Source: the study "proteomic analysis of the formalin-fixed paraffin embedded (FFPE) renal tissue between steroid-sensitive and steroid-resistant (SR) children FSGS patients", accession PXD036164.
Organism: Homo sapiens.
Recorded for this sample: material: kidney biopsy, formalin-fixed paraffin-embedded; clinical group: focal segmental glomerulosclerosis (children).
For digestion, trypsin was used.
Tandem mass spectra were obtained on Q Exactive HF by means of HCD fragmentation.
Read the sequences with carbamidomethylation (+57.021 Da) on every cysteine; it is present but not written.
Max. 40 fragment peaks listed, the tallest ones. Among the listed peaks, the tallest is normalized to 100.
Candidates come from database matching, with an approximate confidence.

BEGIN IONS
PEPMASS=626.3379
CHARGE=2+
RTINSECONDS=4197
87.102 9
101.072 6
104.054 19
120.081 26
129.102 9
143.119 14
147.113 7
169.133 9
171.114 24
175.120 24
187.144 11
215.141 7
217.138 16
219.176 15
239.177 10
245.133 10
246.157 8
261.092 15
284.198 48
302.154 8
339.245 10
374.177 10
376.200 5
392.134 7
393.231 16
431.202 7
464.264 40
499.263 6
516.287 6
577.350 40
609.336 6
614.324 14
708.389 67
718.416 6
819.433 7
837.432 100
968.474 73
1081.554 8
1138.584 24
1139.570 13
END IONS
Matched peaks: 175.120 is y1 +R, 246.157 is y2 +A, 393.231 is y3 +F, 464.264 is y4 +A, 577.350 is y5 +I, 708.389 is y6 +M, 837.432 is y7 +E, 968.474 is y8 +M, 1081.554 is y9 +L, 1138.584 is y10 +G, 171.114 is b2 +LG, 284.198 is b3 +L, 376.200 is y3-NH3, 143.119 is a2, 217.138 is LM-CO internal, 245.133 is LM internal, 261.092 is ME internal, 302.154 is GLM internal, 374.177 is LME internal, 392.134 is MEM internal, 431.202 is GLME internal, 104.054 is Imm-M, 120.081 is Imm-F
Likeliest peptide: LGLMEMIAFAR - secure
Mods: none
Molecular formula: C56H94N14O14S2
Monoisotopic mass: 1250.6515 Da
Precursor mass error: +7.8 ppm
Share of listed intensity explained: 80%
Bonds covered: 10 of 10
Protein: Glycerol-3-phosphate dehydrogenase 1-like protein (GPD1L, Q8N335)
Species: Homo sapiens
Order not fixed by the main ion series: none